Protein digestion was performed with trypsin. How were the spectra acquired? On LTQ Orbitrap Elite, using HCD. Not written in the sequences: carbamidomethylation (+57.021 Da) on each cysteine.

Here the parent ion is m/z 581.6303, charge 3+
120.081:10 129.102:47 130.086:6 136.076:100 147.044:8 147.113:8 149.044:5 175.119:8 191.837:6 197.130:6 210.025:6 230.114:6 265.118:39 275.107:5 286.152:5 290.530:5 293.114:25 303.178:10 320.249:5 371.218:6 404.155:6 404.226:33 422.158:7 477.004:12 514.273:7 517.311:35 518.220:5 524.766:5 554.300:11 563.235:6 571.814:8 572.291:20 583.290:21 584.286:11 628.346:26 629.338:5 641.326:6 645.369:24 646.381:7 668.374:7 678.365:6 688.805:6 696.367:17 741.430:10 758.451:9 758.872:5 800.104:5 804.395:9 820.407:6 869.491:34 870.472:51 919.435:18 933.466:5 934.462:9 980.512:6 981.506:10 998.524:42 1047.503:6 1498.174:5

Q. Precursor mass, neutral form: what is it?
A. 1741.869 Da [(m/z − 1.00728) × 3].

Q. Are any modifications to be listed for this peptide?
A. Yes: deamidation on Q1.

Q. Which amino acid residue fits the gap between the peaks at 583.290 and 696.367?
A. Gap: 113.077 | Match: leucine or isoleucine (L/I) | Residue mass: 113.084

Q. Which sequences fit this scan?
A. Q[Deamidated]RPAEIKDYSPYFK, probability 99%

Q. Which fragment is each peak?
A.
136.076,Imm-Y
129.102,y1-H2O
404.226,b7-NH3++
583.290,b5
572.291,y9-NH3++
919.435,y7
696.367,b6
554.300,y4
120.081,Imm-F
804.395,y6
147.113,y1
668.374,a6
641.326,y5
678.365,b6-H2O
1047.503,y8
130.086,y1-NH3
286.152,b2

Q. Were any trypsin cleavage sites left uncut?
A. The missed-cleavage count is 1, with no cut after K7.

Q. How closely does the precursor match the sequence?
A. Expected m/z 581.6298; deviation +0.9 ppm.